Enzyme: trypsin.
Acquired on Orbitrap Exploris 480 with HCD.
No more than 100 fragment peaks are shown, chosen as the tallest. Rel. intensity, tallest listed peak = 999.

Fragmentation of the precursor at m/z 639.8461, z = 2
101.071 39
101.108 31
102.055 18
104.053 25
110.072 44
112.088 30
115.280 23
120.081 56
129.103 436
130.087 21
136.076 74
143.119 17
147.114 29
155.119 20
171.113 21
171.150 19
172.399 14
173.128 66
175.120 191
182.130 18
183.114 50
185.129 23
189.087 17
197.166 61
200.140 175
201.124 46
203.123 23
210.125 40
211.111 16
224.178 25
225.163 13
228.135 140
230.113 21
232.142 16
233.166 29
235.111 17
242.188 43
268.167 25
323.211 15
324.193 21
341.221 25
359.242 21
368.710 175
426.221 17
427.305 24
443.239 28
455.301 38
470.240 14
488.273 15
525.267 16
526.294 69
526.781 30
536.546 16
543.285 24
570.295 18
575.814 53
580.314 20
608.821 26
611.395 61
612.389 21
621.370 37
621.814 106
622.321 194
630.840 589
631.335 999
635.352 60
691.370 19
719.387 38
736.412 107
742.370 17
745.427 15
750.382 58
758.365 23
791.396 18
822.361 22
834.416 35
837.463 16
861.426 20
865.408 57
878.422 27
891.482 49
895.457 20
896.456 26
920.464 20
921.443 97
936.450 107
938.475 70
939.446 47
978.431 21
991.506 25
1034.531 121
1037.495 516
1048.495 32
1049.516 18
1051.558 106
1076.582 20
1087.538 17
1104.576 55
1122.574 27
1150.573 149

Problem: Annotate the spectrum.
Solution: y1 = 175.12 | y3 = 359.24 | y5 = 635.35 | y6 = 750.38 | y7 = 865.41 | y8 = 936.45 | y9 = 1037.50 | y10 = 1150.57 | b2 = 242.19 | b7 = 791.40 | b10 = 1104.58 | b2-H2O = 224.18 | b2-NH3 = 225.16 | b10-NH3 = 1087.54 | a1 = 101.11 | prec-H2O 2+ = 630.84 | prec-NH3 2+ = 631.34 | int(AL) = 185.13 | Imm-E = 102.06 | Imm-R-NH3 = 112.09 | Imm-F = 120.08

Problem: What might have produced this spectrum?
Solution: {"KITADDFEALR": "90%"}
Probably mixed in: QVLSDYLRER (2+, m/z 639.84): b2 = 228.14 | b3 = 341.22 | y5 = 736.41 | y7 = 938.48 | y8 = 1051.56